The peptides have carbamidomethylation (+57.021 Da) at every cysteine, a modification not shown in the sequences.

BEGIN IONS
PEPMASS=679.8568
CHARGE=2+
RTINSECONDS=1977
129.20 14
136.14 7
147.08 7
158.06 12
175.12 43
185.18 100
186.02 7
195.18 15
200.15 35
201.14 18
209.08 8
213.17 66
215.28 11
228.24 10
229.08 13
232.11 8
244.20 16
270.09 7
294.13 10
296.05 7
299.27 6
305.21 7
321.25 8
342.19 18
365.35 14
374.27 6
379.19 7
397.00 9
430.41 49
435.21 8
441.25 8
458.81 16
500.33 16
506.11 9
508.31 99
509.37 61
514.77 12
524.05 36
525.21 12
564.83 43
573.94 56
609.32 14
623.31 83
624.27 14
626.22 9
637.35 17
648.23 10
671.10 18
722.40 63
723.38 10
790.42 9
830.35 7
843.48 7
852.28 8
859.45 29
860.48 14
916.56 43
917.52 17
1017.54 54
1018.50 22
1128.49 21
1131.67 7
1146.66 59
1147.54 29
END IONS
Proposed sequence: IVETGHVDGLYR (99%)
PTMs: none | Monoisotopic mass: 1357.6990 Da | Precursor mass error: +0.0 ppm | Share of listed intensity explained: 69% | Bond coverage: 8 of 11 | Measured neutral mass: 1357.699 Da | Order not fixed by the main ion series: I1-V2, G9-Y11
What each peak is:
- y1, 175.12
- y4, 508.31
- y5, 623.31
- y6, 722.40
- y7, 859.45
- y7(2+), 430.41
- y8, 916.56
- y8(2+), 458.81
- y9, 1017.54
- y10, 1146.66
- y10(2+), 573.94
- b2, 213.17
- b3, 342.19
- b5, 500.33
- b6, 637.35
- y1-NH3, 158.06
- y2-NH3, 321.25
- y10-H2O, 1128.49
- b2-H2O, 195.18
- a2, 185.18
- a6, 609.32
- prec-H2O(2+), 671.10
- immonium Y, 136.14
- y5 iso1, 624.27
- y6 iso1, 723.38
- y7 iso1, 860.48
- y8 iso1, 917.52
- y9 iso1, 1018.50
- y10 iso1, 1147.54

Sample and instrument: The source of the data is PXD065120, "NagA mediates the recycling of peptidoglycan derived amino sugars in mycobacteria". The biological material was derived from Mycolicibacterium smegmatis. Sample conditions: material: whole cells; medium: Middlebrook 7H9; time: mid-exponential phase (OD600 0.8); genotype: nagA deletion mutant. The digesting enzyme was trypsin. The data come from Orbitrap Fusion. Expect fragment mass errors of up to 0.5 m/z.